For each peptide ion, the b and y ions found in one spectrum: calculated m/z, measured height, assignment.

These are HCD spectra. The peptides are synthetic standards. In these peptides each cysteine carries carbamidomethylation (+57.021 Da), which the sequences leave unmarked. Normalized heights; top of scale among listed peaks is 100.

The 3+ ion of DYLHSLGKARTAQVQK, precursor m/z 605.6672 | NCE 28
147.113 [36](y1)  275.171 [7](y2)  279.098 [40](b2)  374.240 [2](y3)  392.182 [5](b3)  515.312 [2](y9 2+)
529.241 [19](b4)  543.823 [14](y10 2+)  616.273 [7](b5)  643.881 [88](y12 2+)  712.410 [100](y13 2+)  721.381 [29](b13 2+)
768.952 [36](y14 2+)  770.915 [33](b14 2+)  834.944 [24](b15 2+)

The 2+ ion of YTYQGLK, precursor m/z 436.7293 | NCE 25
147.113 [7](y1)  260.197 [2](y2)  265.118 [26](b2)  304.674 [2](y5 2+)  317.218 [13](y3)  355.198 [2](y6 2+)
445.277 [9](y4)  608.340 [100](y5)  709.388 [72](y6)

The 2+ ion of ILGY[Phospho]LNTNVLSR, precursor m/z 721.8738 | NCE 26
175.119 [7](y1)  227.175 [40](b2)  262.151 [22](y2)  284.197 [12](b3)  375.235 [28](y3)  474.303 [9](y4)
527.227 [34](b4)  580.279 [1](y9 2+)  588.346 [14](y5)  608.790 [35](y10 2+)  640.311 [11](b5)  665.332 [70](y11 2+)
689.394 [21](y6)  754.354 [5](b6)  803.437 [42](y7)  855.401 [2](b7)  916.521 [39](y8)  969.444 [2](b8)
1068.513 [7](b9)  1159.551 [11](y9)  1181.597 [3](b10)  1216.572 [100](y10)  1329.656 [4](y11)

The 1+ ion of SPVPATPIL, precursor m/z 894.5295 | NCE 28
185.092 [5](b2)  245.186 [2](y2)  284.160 [18](b3)  342.239 [56](y3)  381.213 [8](b4)  443.286 [22](y4)
452.250 [10](b5)  553.298 [67](b6)  611.376 [100](y6)  650.351 [1](b7)  710.445 [7](y7)  763.435 [10](b8)